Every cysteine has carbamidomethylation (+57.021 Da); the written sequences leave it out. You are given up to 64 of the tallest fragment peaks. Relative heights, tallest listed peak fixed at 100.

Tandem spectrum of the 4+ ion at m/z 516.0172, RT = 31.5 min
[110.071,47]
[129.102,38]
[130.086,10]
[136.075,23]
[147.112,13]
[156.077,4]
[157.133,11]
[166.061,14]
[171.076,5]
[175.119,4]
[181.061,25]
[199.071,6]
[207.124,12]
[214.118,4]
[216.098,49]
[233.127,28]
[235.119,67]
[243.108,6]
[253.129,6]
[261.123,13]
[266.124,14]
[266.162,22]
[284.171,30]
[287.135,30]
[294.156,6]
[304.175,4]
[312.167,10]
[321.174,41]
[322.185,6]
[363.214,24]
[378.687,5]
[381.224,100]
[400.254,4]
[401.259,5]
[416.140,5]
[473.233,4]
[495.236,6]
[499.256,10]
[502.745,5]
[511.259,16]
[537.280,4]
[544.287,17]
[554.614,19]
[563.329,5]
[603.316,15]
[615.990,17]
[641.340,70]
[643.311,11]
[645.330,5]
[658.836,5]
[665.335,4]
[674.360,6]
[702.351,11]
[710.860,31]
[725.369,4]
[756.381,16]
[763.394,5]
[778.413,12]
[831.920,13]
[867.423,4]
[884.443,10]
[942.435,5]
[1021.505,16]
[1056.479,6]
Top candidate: SQAIHQLKVNGEDPYPHK
Probability correct: 99%
Modifications: none
Calculated mass: 2060.0439 Da
Precursor error: -2.1 ppm
Intensity explained: 77%
Backbone bonds with an ion: 14 of 17
Protein match: Lysine--tRNA ligase (KARS1, Q15046)
Location: 81-98
Protein's organism: Homo sapiens
Neutral mass: 2060.040 Da
Order taken from the database: S1-Q2, K8-V9, G11-E12
Peak labels:
[110.071,47] (imm H)
[129.102,38] (y1-H2O+)
[130.086,10] (y1-NH3+)
[136.075,23] (imm Y)
[147.112,13] (y1+)
[156.077,4] (?)
[157.133,11] (?)
[166.061,14] (?)
[171.076,5] (?)
[175.119,4] (?)
[181.061,25] (?)
[199.071,6] (b2-NH3+)
[207.124,12] (PH-CO internal)
[214.118,4] (VN internal)
[216.098,49] (b2+)
[233.127,28] (PY-CO internal)
[235.119,67] (PH internal)
[243.108,6] (?)
[253.129,6] (?)
[261.123,13] (PY internal)
[266.124,14] (HQ internal)
[266.162,22] (y2-H2O+)
[284.171,30] (y2+)
[287.135,30] (b3+)
[294.156,6] (?)
[304.175,4] (?)
[312.167,10] (?)
[321.174,41] (y5++)
[322.185,6] (AIH internal)
[363.214,24] (y3-H2O+)
[378.687,5] (y6++)
[381.224,100] (y3+)
[400.254,4] (?)
[401.259,5] (?)
[416.140,5] (NGED internal)
[473.233,4] (?)
[495.236,6] (PYPH internal)
[499.256,10] (?)
[502.745,5] (?)
[511.259,16] (?)
[537.280,4] (b5+)
[544.287,17] (y4+)
[554.614,19] (y14+++)
[563.329,5] (?)
[603.316,15] (?)
[615.990,17] (y16+++)
[641.340,70] (y5+)
[643.311,11] (?)
[645.330,5] (?)
[658.836,5] (?)
[665.335,4] (b6+)
[674.360,6] (?)
[702.351,11] (b13-NH3++)
[710.860,31] (b13++)
[725.369,4] (?)
[756.381,16] (?)
[763.394,5] (?)
[778.413,12] (b7+)
[831.920,13] (b15-H2O++)
[867.423,4] (?)
[884.443,10] (?)
[942.435,5] (y8+)
[1021.505,16] (?)
[1056.479,6] (y9+)

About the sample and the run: Taxon: Homo sapiens. The protein sample was treated with trypsin for digestion. Method used for fragmentation: HCD.